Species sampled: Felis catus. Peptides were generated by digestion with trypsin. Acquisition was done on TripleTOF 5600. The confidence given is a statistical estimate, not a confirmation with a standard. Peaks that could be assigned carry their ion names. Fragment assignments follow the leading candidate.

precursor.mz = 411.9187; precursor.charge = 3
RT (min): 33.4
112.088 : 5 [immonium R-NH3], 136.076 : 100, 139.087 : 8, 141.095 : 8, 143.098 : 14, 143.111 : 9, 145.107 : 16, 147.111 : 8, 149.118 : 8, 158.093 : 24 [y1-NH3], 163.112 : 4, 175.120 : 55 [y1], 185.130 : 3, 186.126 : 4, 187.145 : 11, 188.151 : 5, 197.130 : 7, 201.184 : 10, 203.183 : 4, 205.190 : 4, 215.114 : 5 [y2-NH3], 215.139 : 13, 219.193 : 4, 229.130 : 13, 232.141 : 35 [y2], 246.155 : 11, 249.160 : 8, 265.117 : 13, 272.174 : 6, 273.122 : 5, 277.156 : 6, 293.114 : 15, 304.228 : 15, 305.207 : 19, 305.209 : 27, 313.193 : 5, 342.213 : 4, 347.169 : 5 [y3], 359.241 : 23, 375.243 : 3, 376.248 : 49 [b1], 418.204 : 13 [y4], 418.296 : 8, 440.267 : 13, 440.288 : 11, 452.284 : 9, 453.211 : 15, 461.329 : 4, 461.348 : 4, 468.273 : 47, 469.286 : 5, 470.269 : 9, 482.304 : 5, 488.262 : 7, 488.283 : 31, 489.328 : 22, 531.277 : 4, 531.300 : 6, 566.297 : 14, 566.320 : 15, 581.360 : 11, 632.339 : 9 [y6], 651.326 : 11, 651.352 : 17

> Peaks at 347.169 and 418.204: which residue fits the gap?
Gap 71.035: alanine (A), residue mass 71.037.

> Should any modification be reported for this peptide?
Yes. Modification(s): an iTRAQ 8-plex tag on the N-terminus.

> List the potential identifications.
[iTRAQ8plex]-ALLTLADGR (confident, 99%)

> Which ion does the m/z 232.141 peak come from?
The signal at m/z 232.141 corresponds to y2, namely the last 2 residues (GR), charge 1+.

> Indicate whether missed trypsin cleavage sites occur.
Count: 0.

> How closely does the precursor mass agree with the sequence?
theoretical_mz=411.9205; error=-4.3 ppm.

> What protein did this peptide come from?
Annexin (ANXA3, A0ABI7Z9A7), residues 301 to 309.